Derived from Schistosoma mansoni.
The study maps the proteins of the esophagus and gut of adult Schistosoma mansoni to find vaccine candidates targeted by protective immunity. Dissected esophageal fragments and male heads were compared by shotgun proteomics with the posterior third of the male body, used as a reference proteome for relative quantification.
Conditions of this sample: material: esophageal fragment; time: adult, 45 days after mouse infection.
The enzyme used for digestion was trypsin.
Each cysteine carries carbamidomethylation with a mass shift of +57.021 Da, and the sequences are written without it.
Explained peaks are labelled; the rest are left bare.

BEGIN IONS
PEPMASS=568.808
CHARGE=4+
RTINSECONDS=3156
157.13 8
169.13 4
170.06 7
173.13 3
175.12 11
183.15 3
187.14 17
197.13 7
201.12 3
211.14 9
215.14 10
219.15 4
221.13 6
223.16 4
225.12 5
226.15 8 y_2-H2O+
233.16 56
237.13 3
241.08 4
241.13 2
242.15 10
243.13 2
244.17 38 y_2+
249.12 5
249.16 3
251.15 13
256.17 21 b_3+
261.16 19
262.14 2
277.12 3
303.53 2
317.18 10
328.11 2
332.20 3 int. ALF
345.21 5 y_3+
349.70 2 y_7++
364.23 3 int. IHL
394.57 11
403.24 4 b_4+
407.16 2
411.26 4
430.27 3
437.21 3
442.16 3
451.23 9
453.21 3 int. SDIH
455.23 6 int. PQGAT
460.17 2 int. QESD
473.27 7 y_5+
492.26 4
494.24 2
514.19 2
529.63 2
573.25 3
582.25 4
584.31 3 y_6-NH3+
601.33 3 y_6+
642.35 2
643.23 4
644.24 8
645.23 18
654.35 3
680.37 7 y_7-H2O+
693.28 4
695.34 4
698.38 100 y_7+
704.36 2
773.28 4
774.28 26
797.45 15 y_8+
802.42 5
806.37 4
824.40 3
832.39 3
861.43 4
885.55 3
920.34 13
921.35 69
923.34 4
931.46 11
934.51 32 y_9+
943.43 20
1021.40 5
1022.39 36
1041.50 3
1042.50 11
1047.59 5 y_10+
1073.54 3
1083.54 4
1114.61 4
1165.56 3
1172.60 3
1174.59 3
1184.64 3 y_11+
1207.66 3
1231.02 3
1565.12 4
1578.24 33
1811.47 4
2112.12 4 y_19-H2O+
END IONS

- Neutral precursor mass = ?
  That works out to 2271.203 Da: (m/z − 1.00728) × 4.

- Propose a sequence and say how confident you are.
  #1 AALFLQESDIHLHVPQGATPK (0.99)

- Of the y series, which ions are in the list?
  y2, y3, y5, y6, y7, y8, y9, y10 and y11.

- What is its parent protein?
  Lon protease homolog, mitochondrial (A0A5K4ELM8), residues 956 to 976 (other genes whose proteins hold it: 1).

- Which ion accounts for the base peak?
  m/z: 698.38 | Ion: y_7+ | Description: the last 7 residues (PQGATPK), charge 1+

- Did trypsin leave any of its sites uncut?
  Zero missed sites.